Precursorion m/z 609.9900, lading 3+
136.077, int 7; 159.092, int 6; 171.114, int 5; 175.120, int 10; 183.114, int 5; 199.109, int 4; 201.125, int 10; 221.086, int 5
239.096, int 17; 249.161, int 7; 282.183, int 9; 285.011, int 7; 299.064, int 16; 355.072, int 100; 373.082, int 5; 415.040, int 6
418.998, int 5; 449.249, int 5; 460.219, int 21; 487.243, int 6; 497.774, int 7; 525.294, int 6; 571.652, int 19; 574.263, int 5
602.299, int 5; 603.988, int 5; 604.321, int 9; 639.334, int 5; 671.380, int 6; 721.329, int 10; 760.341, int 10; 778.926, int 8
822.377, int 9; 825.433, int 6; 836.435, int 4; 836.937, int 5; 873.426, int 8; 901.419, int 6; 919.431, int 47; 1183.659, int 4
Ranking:
- DRSQSWILSVNPNRR: 90%
Modified residues: none; Formula: C77H126N28O24; Error: -1.0 ppm; Intensity explained: 23%; Bond coverage: 7 of 14; Measured neutral mass: 1826.948 Da; Residues the ladder does not order: S3-Q4, L8-R14
Annotation: 571.652 [y_14^3], 175.120 [y_1], 760.341 [b_6], 604.321 [precursor-NH3^3], 873.426 [b_7], 778.926 [y_13^2], 159.092 [imm(W)], 825.433 [y_7-NH3], 671.380 [y_11^2], 525.294 [y_4-NH3], 603.988 [precursor-H2O^3], 574.263 [b_5], 639.334 [y_5-NH3]

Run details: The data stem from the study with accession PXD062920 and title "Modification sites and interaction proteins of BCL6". In terms of species, the sample is from Homo sapiens. Sample details: material: BCL6 immunocomplex gel band; extract: BCL6 immunoprecipitation, in-gel trypsin digest; treatment: bait: BCL6. Digestion protease: trypsin. The instrument in this experiment was Orbitrap Fusion Lumos; ions were fragmented by HCD.